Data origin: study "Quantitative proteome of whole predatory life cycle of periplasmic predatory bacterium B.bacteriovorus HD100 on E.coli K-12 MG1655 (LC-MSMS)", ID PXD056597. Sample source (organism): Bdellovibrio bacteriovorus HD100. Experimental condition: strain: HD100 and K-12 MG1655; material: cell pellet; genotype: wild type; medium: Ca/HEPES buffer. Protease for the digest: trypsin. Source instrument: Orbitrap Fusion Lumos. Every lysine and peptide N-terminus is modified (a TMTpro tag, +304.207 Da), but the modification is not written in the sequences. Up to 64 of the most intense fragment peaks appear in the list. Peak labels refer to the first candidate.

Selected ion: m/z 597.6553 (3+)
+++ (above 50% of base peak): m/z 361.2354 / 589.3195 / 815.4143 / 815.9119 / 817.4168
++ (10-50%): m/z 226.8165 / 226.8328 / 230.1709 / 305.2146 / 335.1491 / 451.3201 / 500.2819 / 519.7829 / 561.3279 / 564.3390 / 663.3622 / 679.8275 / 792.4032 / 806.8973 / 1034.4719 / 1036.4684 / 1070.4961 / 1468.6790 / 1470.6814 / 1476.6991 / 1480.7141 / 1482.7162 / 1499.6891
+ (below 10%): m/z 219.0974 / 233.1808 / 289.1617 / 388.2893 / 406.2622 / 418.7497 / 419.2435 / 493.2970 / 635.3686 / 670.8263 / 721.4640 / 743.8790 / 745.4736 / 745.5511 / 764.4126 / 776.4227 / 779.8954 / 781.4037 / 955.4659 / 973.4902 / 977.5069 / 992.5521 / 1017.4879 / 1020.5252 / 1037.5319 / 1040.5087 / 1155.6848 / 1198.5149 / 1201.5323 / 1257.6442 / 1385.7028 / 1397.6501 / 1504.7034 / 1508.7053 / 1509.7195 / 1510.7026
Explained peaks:
451.32	y1 +K
721.46	y3 +NR
361.24	y3^2+
418.75	y4^2+ +D
500.28	y5^2+ +Y
1257.64	y7 +EE
1385.70	y8 +Q
406.26	b1 +T
663.36	b3 +QE
792.40	b4 +E
955.47	b5 +Y
1070.50	b6 +D
670.83	b8^2+ +NR
635.37	a3
764.41	a4
305.21	cleaved tag
Rank 1: TQEEYDNRK
P(correct): 99%
Mods: only the fixed ones | Mass error: -0.8 ppm | Bond coverage: 7 of 8 | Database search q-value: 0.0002 | Order taken from the database: N7-R8